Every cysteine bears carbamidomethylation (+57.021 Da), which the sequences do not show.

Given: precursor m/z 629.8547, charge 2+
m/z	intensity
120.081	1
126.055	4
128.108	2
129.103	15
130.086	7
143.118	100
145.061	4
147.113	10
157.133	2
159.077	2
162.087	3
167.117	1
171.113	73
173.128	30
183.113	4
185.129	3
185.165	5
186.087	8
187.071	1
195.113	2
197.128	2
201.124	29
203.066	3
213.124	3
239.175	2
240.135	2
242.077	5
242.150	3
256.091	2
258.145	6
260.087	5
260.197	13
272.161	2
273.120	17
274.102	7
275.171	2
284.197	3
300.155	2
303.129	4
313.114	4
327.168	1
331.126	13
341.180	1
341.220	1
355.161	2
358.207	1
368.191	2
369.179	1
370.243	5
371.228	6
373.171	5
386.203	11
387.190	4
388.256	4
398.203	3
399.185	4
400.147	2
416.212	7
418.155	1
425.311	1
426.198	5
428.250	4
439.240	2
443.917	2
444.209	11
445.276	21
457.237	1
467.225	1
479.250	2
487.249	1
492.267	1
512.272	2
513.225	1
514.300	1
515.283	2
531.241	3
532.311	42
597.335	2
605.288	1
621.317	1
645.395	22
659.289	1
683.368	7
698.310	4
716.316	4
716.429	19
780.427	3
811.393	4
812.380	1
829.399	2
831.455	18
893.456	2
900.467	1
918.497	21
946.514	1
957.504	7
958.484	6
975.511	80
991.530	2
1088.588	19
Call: AVIGSDALSGQIK (confident)
Mods: none; Chemical formula: C54H95N15O19; Monoisotopic mass: 1257.6929 Da; Intensity explained: 84%; Source protein: Thioredoxin family protein (FUT82_06380, A0A0B7GQA7); Precursor neutral mass: 1257.695 Da; Order taken from the database: A1-V2
Peak assignments:
- 143.118: a2
- 975.511: y10
- 171.113: b2
- 532.311: y5
- 173.128: LS-CO internal
- 201.124: LS internal
- 645.395: y6
- 918.497: y9
- 445.276: y4
- 716.429: y7
- 1088.588: y11
- 831.455: y8
- 273.120: SGQ internal
- 129.103: y1-H2O
- 260.197: y2
- 331.126: GSDA internal
- 386.203: LSGQ internal
- 147.113: y1
- 186.087: GQ internal
- 957.504: y10-H2O
- 130.086: y1-NH3
- 274.102: SDA internal
- 958.484: y10-NH3
- 371.228: y3-NH3
- 258.145: IGS internal
- 260.087: GSD internal
- 373.171: IGSD internal
- 242.077: GSD-H2O internal
- 370.243: y3-H2O
- 387.190: SDAL internal
- 428.250: b5
- 388.256: y3
- 145.061: GS internal
- 183.113: LS-H2O internal
- 185.129: AL internal
- 242.150: QI internal
- 203.066: SD internal
- 284.197: b3
- 479.250: y10-H2O++
- 300.155: DAL internal
- 272.161: ALS internal
- 157.133: AL-CO internal
- 256.091: SDA-H2O internal
- 240.135: IGS-H2O internal
- 515.283: y5-NH3
- 159.077: DA-CO internal
- 341.220: b4
- 187.071: DA internal
- 514.300: y5-H2O

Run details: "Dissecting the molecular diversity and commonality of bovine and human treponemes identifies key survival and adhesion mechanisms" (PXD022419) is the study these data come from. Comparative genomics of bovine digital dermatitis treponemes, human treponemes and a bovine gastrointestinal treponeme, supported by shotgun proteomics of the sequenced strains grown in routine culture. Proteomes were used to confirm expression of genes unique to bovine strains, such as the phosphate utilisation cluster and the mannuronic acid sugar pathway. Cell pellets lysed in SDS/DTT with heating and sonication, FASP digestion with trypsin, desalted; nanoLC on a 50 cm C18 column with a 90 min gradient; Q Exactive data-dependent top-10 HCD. Experimental condition: material: cell pellet. Digestion of the proteins employed trypsin. The spectra were recorded on Q Exactive.